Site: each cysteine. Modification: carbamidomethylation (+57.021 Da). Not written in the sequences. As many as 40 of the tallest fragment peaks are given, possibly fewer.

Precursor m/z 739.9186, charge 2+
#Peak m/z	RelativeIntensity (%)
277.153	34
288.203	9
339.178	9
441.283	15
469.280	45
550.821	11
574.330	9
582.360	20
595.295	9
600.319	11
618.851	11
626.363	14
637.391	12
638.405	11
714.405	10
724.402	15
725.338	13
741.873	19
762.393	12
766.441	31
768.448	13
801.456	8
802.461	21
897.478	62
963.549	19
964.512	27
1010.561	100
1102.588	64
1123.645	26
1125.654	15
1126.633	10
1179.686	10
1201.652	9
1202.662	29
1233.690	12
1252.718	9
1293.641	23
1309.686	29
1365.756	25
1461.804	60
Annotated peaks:
y4: 637.391
y5: 766.441
y6: 897.478
y7: 1010.561
y8: 1123.645
y9^2: 626.363
y10: 1365.756
b4: 469.280
b5: 582.360
y9-H2O: 1233.690
b9-H2O: 1201.652
a4: 441.283
Suggested sequence: INQLLMEK[+86.0368]YLK [70%] or INQLLMEKYLK[+86.0368] [15%]
From protein: Integrator complex subunit 3 (Ints3, Q7TPD0) | Residues: 125-135 | Organism: Mus musculus | Precursor neutral mass: 1477.823 Da

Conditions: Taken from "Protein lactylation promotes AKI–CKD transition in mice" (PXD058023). The sample analysed here came from Mus musculus. Sample details: material: kidney. Proteins were proteolysed with trypsin. The mass spectrometer used for acquisition was timsTOF Pro. These are deconvoluted peaks, so an ion of higher charge, the precursor included, can appear at its 1+ m/z.